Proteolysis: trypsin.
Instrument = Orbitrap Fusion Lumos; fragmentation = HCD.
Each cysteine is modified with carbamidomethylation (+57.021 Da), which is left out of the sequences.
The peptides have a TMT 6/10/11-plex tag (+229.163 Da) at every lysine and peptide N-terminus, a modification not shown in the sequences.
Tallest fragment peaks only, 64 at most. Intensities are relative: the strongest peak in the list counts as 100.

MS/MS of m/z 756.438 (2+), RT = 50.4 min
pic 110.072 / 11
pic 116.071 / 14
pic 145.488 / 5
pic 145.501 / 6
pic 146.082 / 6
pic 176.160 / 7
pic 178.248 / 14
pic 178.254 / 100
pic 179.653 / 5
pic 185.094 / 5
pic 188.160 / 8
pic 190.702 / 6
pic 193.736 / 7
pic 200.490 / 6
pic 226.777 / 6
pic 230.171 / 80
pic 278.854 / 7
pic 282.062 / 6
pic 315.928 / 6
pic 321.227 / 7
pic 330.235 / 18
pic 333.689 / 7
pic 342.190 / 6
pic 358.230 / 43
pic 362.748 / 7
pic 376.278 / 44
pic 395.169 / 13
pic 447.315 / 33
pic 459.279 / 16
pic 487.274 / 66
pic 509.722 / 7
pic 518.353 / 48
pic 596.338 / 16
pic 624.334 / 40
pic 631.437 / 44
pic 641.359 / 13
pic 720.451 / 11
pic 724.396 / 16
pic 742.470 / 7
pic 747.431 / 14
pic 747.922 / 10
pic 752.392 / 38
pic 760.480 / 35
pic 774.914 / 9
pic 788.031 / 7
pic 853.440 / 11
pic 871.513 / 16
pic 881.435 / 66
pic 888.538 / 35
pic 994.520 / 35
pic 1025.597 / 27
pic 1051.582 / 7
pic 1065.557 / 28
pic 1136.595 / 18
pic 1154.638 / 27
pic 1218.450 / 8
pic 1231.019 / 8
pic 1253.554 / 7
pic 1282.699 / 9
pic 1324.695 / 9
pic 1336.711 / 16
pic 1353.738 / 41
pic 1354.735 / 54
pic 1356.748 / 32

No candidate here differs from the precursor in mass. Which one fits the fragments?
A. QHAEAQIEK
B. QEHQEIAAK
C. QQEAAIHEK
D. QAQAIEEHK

B fits best.

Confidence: 99%
Peak annotations:
110.072,immonium H
230.171,cleaved tag
330.235,a1
358.230,b1
376.278,y1
395.169,int. EHQ
447.315,y2
459.279,a2
487.274,b2
518.353,y3
596.338,a3
624.334,b3
631.437,y4
724.396,a4
742.470,y5-H2O
747.431,p-H2O++
747.922,p-NH3++
752.392,b4
760.480,y5
853.440,a5
871.513,y6-NH3
881.435,b5
888.538,y6
994.520,b6
1025.597,y7
1065.557,b7
1136.595,b8
1154.638,y8